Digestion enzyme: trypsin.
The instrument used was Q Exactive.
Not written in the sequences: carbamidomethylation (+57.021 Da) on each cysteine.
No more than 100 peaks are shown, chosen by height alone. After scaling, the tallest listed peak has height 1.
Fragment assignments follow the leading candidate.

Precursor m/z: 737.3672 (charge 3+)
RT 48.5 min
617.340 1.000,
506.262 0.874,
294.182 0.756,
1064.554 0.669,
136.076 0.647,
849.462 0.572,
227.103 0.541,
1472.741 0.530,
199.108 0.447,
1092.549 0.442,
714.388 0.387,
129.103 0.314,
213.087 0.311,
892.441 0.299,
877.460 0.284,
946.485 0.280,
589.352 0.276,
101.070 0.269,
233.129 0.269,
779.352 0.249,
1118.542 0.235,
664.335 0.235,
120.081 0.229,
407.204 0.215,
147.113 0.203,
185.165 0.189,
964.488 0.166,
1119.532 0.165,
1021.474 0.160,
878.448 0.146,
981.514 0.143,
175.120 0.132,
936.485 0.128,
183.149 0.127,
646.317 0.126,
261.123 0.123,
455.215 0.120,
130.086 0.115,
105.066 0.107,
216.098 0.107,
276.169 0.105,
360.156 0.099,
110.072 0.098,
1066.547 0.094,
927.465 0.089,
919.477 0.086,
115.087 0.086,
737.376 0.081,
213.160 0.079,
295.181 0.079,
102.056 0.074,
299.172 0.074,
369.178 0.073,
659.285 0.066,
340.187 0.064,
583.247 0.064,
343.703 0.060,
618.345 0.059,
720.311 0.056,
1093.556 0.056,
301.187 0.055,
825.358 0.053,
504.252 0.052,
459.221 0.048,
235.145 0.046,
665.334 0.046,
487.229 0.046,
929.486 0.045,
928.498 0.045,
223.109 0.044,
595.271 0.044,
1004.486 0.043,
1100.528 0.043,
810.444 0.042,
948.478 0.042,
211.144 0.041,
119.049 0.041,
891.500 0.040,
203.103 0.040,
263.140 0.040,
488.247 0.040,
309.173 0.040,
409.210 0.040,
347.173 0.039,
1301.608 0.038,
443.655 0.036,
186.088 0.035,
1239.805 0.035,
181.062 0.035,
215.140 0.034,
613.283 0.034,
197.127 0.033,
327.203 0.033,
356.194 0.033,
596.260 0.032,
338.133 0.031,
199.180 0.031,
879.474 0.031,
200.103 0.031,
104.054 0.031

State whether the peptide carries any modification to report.
Negative.

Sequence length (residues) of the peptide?
The peptide has 19 residues.

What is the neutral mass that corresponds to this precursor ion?
From (m/z − 1.00728) × 3 we get 2209.080 Da.

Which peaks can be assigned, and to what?
y1	147.11
y2	294.18
y3	409.21
y4	506.26
y6	664.34
y7	779.35
y8	892.44
y9	1021.47
y10	1118.54
b3	407.20
b4	504.25
b5	617.34
b5++	309.17
b6	714.39
b7	877.46
b8	964.49
b9	1092.55
y1-H2O	129.10
y1-NH3	130.09
y2-H2O	276.17
y4-H2O	488.25
y6-H2O	646.32
y10-H2O	1100.53
b4-NH3	487.23
b8-H2O	946.49
b11-NH3	1301.61
a2	223.11
a7	849.46
a9	1064.55
internal-PL-CO	183.15
internal-TP	199.11
internal-PL	211.14
internal-PD	213.09
internal-SQ	216.10
internal-PE	227.10
internal-PY-CO	233.13
internal-PY	261.12
internal-PEL	340.19
internal-PDF	360.16
internal-PELD	455.22
internal-PELDGT	613.28
imm(Q)	101.07
imm(E)	102.06
imm(F)	120.08
imm(Y)	136.08
b5 isotope	618.35
y6 isotope	665.33
b9 isotope	1093.56

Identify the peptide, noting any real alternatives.
1) YSRPLPYSQPELDGTPDFK	0.99